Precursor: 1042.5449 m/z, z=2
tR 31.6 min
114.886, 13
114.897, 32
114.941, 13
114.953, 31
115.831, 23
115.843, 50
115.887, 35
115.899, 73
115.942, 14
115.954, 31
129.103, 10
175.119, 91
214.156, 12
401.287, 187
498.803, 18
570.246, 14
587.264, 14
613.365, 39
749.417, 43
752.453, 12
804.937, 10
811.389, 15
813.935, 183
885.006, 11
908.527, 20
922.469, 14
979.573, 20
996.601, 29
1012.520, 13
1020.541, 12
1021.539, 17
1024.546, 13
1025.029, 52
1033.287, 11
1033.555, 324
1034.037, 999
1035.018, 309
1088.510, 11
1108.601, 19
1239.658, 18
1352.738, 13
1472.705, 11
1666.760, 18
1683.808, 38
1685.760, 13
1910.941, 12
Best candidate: QLTDEQLMEAGVRPDLIR [90%]
Formula: C88H150N26O30S
Calculated mass: 2083.0732 Da
Precursor error: +1.0 ppm
Matched intensity: 72%
Bond coverage: 6 of 17
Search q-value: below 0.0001
Organism: Akkermansia muciniphila
Precursor neutral mass: 2083.075 Da
Fragment ions: 1034.037: parent-NH3^2; 1033.555: parent-H2O^2; 401.287: y3; 813.935: y14^2; 175.119: y1; 749.417: y13^2; 613.365: y5; 1683.808: b15; 996.601: y9; 979.573: y9-NH3; 908.527: y8-NH3; 1108.601: y10-NH3; 1239.658: y11-NH3; 498.803: y9^2; 1666.760: b15-NH3; 811.389: b7-NH3; 570.246: b5-NH3; 587.264: b5; 1352.738: y12-NH3; 752.453: y6-NH3; 214.156: a2; 1088.510: b9; 804.937: y14-H2O^2

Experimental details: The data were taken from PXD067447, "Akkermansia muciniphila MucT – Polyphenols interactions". The material is from Akkermansia muciniphila ATCC BAA-835. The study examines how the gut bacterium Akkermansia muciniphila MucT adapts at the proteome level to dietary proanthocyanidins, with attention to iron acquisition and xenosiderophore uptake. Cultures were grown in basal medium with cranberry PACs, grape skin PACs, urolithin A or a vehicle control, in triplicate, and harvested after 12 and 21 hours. Experimental condition: strain: MucT (ATCC BAA-835); material: cells; medium: basal medium; treatment: vehicle control; time: 12 h. Proteolytic enzyme: trypsin. Instrument used: Orbitrap Exploris 480. Fragmentation used: HCD.